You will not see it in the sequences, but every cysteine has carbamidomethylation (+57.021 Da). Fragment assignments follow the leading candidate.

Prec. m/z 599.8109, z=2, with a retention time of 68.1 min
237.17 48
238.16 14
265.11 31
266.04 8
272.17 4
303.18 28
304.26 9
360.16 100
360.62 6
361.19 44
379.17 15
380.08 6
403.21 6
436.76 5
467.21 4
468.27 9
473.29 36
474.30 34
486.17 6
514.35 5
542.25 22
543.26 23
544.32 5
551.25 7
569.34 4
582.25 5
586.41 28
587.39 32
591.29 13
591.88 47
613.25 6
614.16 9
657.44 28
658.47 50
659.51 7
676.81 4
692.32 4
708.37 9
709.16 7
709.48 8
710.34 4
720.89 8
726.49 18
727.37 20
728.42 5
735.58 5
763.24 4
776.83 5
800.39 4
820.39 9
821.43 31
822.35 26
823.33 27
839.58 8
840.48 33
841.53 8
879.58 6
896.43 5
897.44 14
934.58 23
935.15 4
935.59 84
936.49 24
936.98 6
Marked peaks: 303.18 [y3] | 360.16 [y4] | 473.29 [y5] | 586.41 [y6] | 657.44 [y7] | 820.39 [y8] | 934.58 [y9] | 265.11 [b2] | 379.17 [b3] | 542.25 [b4] | 613.25 [b5] | 726.49 [b6] | 839.58 [b7] | 896.43 [b8] | 569.34 [y6-NH3] | 708.37 [b6-H2O] | 821.43 [b7-H2O] | 879.58 [b8-NH3] | 237.17 [a2] | 514.35 [a4]
First choice: TYNYALIGGAR
Probability: 99%
Calculated monoisotopic mass: 1197.6142 Da
Precursor error: -5.8 ppm
Bond coverage: 7 of 10
Measured neutral mass: 1197.607 Da
Residues the ladder does not order: T1-Y2, G9-R11

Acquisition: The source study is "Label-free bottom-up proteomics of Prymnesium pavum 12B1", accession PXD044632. Material from Prymnesium parvum was analysed. Sample details: strain: 12B1; material: lyophilized cell pellet; extract: tryptic peptides (urea/SDS lysate). Peptides were produced with trypsin as the protease. Spectra were recorded on Orbitrap Fusion using CID fragmentation. Fragment tolerance: 0.5 m/z.